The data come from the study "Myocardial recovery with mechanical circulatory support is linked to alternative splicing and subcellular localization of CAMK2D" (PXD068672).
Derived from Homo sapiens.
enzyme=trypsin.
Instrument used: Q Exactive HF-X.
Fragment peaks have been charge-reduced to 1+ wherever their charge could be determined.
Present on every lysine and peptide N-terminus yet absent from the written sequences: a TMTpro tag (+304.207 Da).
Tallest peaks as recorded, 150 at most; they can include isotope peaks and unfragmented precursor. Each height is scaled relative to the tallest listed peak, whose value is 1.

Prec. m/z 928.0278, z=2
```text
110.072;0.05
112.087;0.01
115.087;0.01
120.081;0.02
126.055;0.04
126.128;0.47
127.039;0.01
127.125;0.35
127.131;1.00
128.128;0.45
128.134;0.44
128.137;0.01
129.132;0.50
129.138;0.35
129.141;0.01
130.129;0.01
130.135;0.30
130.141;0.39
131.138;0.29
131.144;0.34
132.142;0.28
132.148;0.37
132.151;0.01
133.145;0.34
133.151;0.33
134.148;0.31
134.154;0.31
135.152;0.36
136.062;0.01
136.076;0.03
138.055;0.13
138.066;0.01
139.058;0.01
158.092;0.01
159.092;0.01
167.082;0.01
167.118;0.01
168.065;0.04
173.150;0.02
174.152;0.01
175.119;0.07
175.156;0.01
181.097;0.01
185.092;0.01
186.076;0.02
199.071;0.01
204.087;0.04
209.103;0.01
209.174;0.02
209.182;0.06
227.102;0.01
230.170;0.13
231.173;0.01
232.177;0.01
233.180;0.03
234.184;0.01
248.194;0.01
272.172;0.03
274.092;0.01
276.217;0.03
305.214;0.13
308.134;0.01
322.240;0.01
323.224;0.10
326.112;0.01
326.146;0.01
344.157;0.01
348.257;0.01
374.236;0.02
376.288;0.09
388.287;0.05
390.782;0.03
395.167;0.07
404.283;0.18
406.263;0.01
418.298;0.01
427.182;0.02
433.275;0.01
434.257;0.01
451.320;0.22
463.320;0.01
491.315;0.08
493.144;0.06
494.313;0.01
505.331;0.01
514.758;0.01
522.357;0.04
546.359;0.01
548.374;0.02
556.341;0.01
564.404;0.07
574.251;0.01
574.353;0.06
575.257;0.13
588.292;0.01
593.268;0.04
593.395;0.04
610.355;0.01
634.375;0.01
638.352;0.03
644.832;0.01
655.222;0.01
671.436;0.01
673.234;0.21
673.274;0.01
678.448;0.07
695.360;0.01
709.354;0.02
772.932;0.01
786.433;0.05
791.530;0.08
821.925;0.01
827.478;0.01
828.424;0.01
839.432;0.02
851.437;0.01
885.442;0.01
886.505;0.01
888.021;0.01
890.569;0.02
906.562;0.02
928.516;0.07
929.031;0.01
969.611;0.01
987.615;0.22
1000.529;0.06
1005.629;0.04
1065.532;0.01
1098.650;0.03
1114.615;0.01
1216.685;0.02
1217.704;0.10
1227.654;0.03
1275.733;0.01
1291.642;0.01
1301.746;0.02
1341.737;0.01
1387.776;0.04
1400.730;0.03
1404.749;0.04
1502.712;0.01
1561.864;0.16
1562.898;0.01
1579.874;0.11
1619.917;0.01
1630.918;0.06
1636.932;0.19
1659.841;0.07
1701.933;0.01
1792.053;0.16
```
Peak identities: 451.320: y1 +K | 564.404: y2 +L | 678.448: y3 +N | 791.530: y4 +L | 906.562: y5 +D | 1005.629: y6 +V | 1217.704: y8 +PD | 404.283: b1 +V | 491.315: b2 +S | 638.352: b3 +M[+15.9949] | 1291.642: b9 | 1404.749: b10 +L | 987.615: y6-H2O | 494.313: y6-H2O++ | 1387.776: y10-CH4SO | 574.353: b3-CH4SO | 786.433: b5-CH4SO | 1000.529: b7-CH4SO | 1227.654: b9-CH4SO | 376.288: a1 | 463.320: a2 | 610.355: a3 | 427.182: int. PDVD | 305.214: cleaved tag | 126.128: tag reporter | 127.125: tag reporter | 127.131: tag reporter | 128.128: tag reporter | 128.134: tag reporter | 128.137: tag reporter | 129.132: tag reporter | 129.138: tag reporter | 129.141: tag reporter | 130.129: tag reporter | 130.135: tag reporter | 130.141: tag reporter | 131.138: tag reporter | 131.144: tag reporter | 132.142: tag reporter | 132.148: tag reporter | 132.151: tag reporter | 133.145: tag reporter | 133.151: tag reporter | 134.148: tag reporter | 134.154: tag reporter | 135.152: tag reporter
Peptide: VSM[+15.9949]PDVDLNLK
Match probability: 99%
PTMs: oxidation on M3
Monoisotopic mass: 1854.0418 Da
Precursor error: -0.4 ppm
Intensity explained: 74%
Cleavages seen: 9 of 10
From protein: Neuroblast differentiation-associated protein AHNAK (AHNAK, Q09666)
Location: 1781-1791
Organism: Homo sapiens
Precursor neutral mass: 1854.041 Da
Order taken from the database: P4-D5